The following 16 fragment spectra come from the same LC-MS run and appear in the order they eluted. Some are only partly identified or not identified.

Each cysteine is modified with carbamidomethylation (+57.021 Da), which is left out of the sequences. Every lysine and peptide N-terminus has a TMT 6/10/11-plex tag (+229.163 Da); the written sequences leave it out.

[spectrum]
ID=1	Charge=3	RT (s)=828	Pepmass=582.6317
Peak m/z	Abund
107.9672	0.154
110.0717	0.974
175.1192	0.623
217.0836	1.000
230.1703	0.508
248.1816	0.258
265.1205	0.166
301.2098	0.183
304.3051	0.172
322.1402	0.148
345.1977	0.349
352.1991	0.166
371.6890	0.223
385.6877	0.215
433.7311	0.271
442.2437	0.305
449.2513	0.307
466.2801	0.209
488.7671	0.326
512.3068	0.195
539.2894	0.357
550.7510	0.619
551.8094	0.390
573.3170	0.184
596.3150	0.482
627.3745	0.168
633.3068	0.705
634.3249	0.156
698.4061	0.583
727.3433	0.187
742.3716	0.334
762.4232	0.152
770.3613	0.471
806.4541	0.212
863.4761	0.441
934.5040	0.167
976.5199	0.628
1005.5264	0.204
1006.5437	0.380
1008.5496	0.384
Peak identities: y1 +R 175.12 | y4 +P[+15.9949]GP 442.24 | y5 +P 539.29 | y6 +G 596.32 | y8 +PI 806.45 | y9 +G 863.48 | y10 +P[+15.9949] 976.52 | y10++ 488.77 | b1 +D 345.20 | b5 633.31 | b6 +H 770.36 | b6++ 385.69 | a6 742.37 | Imm-H 110.07 | tag ion 230.17
Top candidate: DGSSGHP[+15.9949]GPIGPP[+15.9949]GPR (prob. 70%)
Observed mass: 1744.873 Da

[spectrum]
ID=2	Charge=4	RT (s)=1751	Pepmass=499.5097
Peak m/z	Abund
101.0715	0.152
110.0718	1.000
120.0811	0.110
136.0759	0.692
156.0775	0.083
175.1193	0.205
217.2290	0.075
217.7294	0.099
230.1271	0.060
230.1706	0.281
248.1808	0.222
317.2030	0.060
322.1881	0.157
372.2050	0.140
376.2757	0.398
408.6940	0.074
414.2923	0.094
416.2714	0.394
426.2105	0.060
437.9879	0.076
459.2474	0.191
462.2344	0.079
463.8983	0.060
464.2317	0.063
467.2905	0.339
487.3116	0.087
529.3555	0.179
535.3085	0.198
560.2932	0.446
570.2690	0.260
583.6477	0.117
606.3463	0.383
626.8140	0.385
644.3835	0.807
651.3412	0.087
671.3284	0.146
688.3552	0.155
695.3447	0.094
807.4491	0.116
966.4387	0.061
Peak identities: y1 +K 376.28 | y3 +CD 651.34 | y7++ 570.27 | y8++ +L 626.81 | y9++ +H 695.34 | y9+++ 463.90 | b3 +GTF 535.31 | b4 +A 606.35 | b5++ +H 372.21 | internal-AHL 322.19 | Imm-H 110.07 | Imm-F 120.08 | tag ion 230.17 | y9+++ M+1 464.23
Top candidate: GTFAHLSELHCDK plus a sodium ion in place of a proton (+21.982 Da), site not determined (prob. 90%)
Observed mass: 1994.010 Da

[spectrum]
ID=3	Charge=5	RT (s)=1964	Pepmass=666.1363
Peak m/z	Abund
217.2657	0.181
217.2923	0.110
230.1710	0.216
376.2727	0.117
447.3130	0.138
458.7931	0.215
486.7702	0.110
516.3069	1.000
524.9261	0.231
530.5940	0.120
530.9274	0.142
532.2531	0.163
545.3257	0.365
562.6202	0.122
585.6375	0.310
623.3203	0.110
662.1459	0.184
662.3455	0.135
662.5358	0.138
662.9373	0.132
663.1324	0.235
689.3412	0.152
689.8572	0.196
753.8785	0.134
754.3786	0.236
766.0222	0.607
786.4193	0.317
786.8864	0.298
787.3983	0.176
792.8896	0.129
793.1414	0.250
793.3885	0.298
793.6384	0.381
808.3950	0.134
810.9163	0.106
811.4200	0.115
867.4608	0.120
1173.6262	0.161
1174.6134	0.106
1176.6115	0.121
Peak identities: none made
Top candidate: unassigned
Observed mass: 3325.645 Da

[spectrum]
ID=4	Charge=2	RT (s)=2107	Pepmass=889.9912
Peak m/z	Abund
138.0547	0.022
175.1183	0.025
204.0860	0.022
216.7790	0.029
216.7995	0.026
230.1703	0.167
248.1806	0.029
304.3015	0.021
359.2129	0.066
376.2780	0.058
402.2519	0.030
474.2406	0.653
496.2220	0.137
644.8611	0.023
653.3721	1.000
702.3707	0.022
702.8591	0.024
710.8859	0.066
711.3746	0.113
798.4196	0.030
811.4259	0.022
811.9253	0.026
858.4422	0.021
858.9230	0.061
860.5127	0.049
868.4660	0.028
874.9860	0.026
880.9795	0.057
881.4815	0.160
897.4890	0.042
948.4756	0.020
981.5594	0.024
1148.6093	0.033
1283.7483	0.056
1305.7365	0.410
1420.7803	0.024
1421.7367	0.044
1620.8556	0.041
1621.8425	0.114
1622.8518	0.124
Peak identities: none made
Top candidate: unknown
Observed mass: 1777.968 Da

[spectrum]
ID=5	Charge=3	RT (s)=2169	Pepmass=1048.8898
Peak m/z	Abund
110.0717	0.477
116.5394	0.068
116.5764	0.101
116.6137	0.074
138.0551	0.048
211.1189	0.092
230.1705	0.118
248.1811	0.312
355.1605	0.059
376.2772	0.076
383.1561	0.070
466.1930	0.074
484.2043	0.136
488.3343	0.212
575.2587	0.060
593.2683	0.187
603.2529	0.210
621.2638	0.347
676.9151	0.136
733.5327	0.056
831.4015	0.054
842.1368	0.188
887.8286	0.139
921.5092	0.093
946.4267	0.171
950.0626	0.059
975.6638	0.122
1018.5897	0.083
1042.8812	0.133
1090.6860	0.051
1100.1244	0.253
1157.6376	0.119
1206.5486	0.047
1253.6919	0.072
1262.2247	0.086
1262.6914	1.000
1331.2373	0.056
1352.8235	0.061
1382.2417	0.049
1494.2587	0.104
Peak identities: y1 +K 376.28 | y2 +K 733.53 | y4 +EI 975.66 | y4++ 488.33 | y5 +D 1090.69 | y7 +YV 1352.82 | y7++ 676.92 | prec-H2O+++ 1042.88 | internal-N[-17.0265]GVT 355.16 | Imm-H 110.07 | tag ion 230.17
Top candidate: EN[-17.0265]GVTHPIDYHTTDYVDEIKK (prob. 30%)
Observed mass: 3143.648 Da

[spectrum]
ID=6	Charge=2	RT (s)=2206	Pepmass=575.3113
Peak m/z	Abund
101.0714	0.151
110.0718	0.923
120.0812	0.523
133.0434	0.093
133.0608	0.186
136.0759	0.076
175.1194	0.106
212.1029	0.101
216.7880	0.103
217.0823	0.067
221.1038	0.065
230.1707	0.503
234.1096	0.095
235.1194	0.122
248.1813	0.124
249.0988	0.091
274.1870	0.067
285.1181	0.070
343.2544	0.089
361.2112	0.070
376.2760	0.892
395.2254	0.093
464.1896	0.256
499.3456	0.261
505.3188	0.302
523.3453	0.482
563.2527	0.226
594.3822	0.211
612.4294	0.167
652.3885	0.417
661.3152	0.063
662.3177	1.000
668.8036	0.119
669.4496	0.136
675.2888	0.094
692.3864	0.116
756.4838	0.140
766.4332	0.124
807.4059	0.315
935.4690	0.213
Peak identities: y1 +N 133.06 | y2 +T 234.11 | b3 +VGL 499.35 | b4 +I 612.43 | b5 +G 669.45 | b6 +S 756.48 | y2-NH3 217.08 | Imm-C(cam) 133.04 | tag ion 230.17
Top candidate: VGLIGSCTN (prob. 90%)
Molecular formula: C45[13C]4H85N12[15N]O16S
Precursor error: +1.6 ppm
Intensity explained: 18%
Protein's organism: Rattus norvegicus
Observed mass: 1148.608 Da
Residues whose order the peaks leave open: V1-L3

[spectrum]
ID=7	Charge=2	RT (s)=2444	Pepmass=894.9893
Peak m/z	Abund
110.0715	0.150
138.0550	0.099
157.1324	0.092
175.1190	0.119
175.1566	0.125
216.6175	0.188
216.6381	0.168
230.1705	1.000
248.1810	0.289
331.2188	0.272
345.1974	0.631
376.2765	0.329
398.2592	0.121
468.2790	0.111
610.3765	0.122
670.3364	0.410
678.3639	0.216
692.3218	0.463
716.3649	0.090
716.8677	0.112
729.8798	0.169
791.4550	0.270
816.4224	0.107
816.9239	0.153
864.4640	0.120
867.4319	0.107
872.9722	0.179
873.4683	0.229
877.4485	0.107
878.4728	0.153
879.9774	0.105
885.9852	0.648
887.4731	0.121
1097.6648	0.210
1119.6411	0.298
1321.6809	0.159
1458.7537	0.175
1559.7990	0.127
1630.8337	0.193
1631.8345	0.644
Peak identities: y1 +K 376.28 | y3 +SF 610.38 | y7 1097.66 | y9 +SD[+21.9819] 1321.68 | y10 +H 1458.75 | y10++ 729.88 | b1 +T 331.22 | b2 +H 468.28 | b4 +SD[+21.9819] 692.32 | prec-H2O++ 885.99 | Imm-H 110.07 | tag ion 230.17
Top candidate: THSDQFLVSFK with a sodium ion in place of a proton (+21.982 Da) (unlocalised) (prob. 90%)
Observed mass: 1787.964 Da

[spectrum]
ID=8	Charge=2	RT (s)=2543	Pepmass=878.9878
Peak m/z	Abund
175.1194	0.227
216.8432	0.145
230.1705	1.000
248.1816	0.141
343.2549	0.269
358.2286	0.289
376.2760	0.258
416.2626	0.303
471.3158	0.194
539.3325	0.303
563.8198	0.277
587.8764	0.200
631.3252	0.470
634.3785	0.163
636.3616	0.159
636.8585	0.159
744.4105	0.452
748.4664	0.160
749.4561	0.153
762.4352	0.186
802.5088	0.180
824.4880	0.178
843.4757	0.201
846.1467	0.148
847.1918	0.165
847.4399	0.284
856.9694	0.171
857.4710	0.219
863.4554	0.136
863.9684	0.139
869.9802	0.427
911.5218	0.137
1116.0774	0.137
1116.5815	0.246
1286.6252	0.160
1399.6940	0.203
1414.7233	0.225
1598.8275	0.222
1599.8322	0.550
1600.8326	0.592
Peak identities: y1 +R 175.12 | y6 847.44 | b1 +Q 358.23 | prec-H2O++ 869.98 | tag ion 230.17
Top candidate: QGRPEIRMWQAR (prob. 25%); alternatively LSSTWEGIQAGK and a sodium ion in place of a proton (+21.982 Da), position not fixed by the fragments (prob. 10%)
More than one peptide fits the precursor and some of the fragments.
Observed mass: 1755.961 Da

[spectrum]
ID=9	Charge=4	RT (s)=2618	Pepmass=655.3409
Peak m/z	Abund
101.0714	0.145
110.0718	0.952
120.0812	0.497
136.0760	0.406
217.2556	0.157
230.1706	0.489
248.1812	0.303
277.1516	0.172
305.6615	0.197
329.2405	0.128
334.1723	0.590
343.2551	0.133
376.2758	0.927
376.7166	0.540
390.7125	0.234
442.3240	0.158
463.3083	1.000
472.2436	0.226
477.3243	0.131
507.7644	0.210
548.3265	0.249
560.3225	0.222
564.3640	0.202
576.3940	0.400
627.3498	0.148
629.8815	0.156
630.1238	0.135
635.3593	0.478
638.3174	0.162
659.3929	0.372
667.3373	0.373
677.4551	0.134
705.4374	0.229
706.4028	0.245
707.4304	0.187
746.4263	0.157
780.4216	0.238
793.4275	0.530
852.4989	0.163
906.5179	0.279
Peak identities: y1 +K 376.28 | y2 +S 463.31 | y3 +I 576.39 | y4 +E 705.44 | y5 +F 852.50 | b3 +QTT 560.32 | b4 +V 659.39 | b5 +S 746.43 | y6-NH3 906.52 | Imm-Q 101.07 | Imm-F 120.08 | Imm-Y 136.08 | tag ion 230.17
Top candidate: QTTVSN[+0.9840]SQQAYQEAFEISK (prob. 45%); alternatively QTTVSNSQ[+0.9840]QAYQEAFEISK (prob. 20%); alternatively QTTVSNSQQ[+0.9840]AYQEAFEISK (prob. 15%); alternatively QTTVSNSQQAYQ[+0.9840]EAFEISK (prob. 5%)
The fragments leave the site open.
Protein's organism: Rattus norvegicus
Observed mass: 2617.334 Da

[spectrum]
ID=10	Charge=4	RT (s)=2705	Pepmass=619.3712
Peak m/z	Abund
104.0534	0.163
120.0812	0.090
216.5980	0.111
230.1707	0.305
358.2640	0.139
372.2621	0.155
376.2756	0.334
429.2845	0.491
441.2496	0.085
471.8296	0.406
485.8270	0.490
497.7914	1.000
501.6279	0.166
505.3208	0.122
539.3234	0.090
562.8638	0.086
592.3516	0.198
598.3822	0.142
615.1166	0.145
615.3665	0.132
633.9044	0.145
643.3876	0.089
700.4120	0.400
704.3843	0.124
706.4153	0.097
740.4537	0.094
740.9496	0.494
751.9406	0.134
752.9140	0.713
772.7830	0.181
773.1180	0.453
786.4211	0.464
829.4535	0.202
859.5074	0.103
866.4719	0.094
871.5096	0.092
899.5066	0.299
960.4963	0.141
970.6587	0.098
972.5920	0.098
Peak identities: y1 +K 376.28 | y2 +E 505.32 | y3 +S 592.35 | y6 +PAV 859.51 | y7 +L 972.59 | y12++ 704.38 | y13++ +P 752.91 | y15++ +NL 866.47 | b3++ +KGV 372.26 | b4++ +N 429.28 | b5++ +L 485.83 | b7++ +PG 562.86 | b8++ +A 598.38 | b9++ +A 633.90 | b11++ +VD[+21.9819] 751.94 | y1-H2O 358.26 | prec-NH3++++ 615.12 | tag ion 230.17 | prec-NH3++++ M+1 615.37
Top candidate: KGVNLPGAAVDLPAVSEK + a sodium ion in place of a proton (+21.982 Da) (site open) (prob. 90%)
Observed mass: 2473.456 Da

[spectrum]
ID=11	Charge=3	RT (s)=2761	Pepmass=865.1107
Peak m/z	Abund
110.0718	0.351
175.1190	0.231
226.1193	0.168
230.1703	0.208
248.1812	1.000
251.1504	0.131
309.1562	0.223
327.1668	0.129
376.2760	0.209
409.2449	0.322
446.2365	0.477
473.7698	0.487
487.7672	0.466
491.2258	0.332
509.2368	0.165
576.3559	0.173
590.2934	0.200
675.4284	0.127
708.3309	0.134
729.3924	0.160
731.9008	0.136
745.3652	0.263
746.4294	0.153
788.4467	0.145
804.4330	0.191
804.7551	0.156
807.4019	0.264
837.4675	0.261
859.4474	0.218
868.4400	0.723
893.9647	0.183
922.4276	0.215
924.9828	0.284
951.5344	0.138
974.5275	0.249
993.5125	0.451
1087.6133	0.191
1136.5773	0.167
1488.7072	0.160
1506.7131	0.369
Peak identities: y1 +R 175.12 | y4 +AAE 446.24 | y6 +FD 708.33 | y7 +V 807.40 | y8 +D 922.43 | y14 1506.71 | b6 837.47 | b7 +H 974.53 | b7++ 487.77 | b8 +L 1087.61 | b15++ 893.96 | y14-H2O 1488.71 | internal-PQT-H2O 309.16 | internal-PQT 327.17 | Imm-H 110.07 | tag ion 230.17
Top candidate: Q[-17.0265]APQTVHLPSGETLDVFDAAER (prob. 20%); alternatively QAPQ[-17.0265]TVHLPSGETLDVFDAAER (prob. 20%)
The fragments leave the site open.
Observed mass: 2592.310 Da

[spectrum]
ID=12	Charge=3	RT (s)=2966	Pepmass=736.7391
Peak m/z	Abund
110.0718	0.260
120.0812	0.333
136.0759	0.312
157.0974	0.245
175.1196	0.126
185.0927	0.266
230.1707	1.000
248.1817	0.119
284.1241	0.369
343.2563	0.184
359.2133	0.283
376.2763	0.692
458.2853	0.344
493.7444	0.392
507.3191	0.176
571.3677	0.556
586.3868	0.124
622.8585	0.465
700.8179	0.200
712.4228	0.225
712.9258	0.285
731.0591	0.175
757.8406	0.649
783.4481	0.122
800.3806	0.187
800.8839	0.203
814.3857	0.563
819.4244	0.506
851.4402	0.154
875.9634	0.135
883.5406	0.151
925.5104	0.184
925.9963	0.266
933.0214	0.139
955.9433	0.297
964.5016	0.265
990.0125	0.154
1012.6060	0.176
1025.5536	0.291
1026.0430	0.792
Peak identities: y1 +K 376.28 | y2 +M 507.32 | y6 964.50 | y12++ 819.42 | y13++ +I 875.96 | y14++ +V 925.51 | b1 +E 359.21 | b2 +V 458.29 | b3 +I 571.37 | prec-NH3+++ 731.06 | tag ion 230.17
Top candidate: EVIPVNILDAQEEMK, carrying a sodium ion in place of a proton (+21.982 Da) at an undetermined site (prob. 40%)
Observed mass: 2207.195 Da

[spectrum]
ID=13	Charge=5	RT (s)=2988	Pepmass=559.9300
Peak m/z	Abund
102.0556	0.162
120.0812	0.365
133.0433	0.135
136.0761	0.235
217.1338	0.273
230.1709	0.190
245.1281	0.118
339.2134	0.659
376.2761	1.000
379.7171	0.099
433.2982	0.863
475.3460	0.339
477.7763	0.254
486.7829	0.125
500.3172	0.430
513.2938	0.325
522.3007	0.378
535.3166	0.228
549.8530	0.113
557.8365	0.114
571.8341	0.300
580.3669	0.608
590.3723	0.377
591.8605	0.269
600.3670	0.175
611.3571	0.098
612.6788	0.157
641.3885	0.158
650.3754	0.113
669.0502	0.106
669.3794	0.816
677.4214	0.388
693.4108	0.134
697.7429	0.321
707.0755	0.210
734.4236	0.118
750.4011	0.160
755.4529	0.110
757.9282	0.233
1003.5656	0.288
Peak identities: none made
Top candidate: not identified
Observed mass: 2794.614 Da

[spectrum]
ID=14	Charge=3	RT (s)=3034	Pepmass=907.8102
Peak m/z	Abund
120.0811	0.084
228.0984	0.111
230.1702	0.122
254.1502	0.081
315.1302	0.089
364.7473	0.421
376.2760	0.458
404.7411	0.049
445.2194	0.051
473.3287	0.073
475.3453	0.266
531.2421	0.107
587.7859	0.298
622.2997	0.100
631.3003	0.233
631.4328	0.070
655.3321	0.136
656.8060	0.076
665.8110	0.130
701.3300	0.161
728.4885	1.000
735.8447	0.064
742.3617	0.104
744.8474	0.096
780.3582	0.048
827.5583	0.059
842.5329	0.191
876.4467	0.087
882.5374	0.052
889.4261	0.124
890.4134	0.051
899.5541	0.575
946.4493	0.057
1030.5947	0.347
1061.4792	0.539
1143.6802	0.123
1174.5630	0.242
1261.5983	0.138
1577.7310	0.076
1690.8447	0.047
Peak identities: y1 +K 376.28 | y2 +V 475.35 | y3 +R 631.43 | y4 +P 728.49 | y4++ 364.75 | y5 +N 842.53 | y6 +G 899.55 | y6-NH3 882.54 | Imm-F 120.08 | tag ion 230.17
Top candidate: FFDSFGN[+0.9840]LSSASAIM[+15.9949]GNPRVK selected as M+1 (prob. 60%)
Observed mass: 2720.409 Da (M+1 peak)

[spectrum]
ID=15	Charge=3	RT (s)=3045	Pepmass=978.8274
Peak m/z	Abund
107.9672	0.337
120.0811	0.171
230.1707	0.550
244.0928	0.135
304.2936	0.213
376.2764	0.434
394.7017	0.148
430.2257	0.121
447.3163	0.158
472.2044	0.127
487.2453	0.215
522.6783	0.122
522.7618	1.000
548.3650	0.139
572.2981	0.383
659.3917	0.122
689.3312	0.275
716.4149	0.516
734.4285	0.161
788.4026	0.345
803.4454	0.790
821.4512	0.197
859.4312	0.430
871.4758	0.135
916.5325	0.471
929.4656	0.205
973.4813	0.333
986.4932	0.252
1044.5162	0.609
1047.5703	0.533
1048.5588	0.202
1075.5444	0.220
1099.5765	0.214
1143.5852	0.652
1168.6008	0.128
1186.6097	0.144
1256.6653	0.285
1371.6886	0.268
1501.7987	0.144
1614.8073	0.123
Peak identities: none made
Top candidate: unknown
Observed mass: 2933.460 Da

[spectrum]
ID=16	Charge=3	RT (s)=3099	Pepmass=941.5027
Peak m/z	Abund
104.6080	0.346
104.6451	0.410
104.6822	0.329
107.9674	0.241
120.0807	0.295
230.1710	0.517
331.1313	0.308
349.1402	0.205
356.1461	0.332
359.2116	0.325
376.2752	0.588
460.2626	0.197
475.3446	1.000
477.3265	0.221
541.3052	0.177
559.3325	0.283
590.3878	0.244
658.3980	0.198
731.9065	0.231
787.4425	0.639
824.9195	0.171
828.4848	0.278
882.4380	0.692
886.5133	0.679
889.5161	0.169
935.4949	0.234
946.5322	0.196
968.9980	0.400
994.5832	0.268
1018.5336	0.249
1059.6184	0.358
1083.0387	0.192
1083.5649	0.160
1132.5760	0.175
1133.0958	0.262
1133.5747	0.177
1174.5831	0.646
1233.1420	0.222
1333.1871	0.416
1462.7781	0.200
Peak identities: y1 +K 376.28 | y2 +V 475.34 | y6 889.52 | y7 +G 946.53 | y8 +I 1059.62 | y15++ 969.00 | y16++ +V 1018.53 | y17++ +E 1083.04 | y18++ +V 1132.58 | b1 +E 359.21 | b2 +T 460.26 | b3 +V 559.33 | b4 +V 658.40 | b5 +E 787.44 | b6 +V 886.51 | prec-H2O+++ 935.49 | tag ion 230.17
Top candidate: ETVVEVPQVTWEDIGGLEDVK and a sodium ion in place of a proton (+21.982 Da), position not fixed by the fragments (prob. 90%)
Protein's organism: Rattus norvegicus
Observed mass: 2821.486 Da

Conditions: Sample species: Rattus norvegicus. Sample details: material: adenohypophysis; multiplexed conditions: negative control and GnRH (gonadorelin) treated. enzyme=trypsin. Setup: Q Exactive HF, HCD.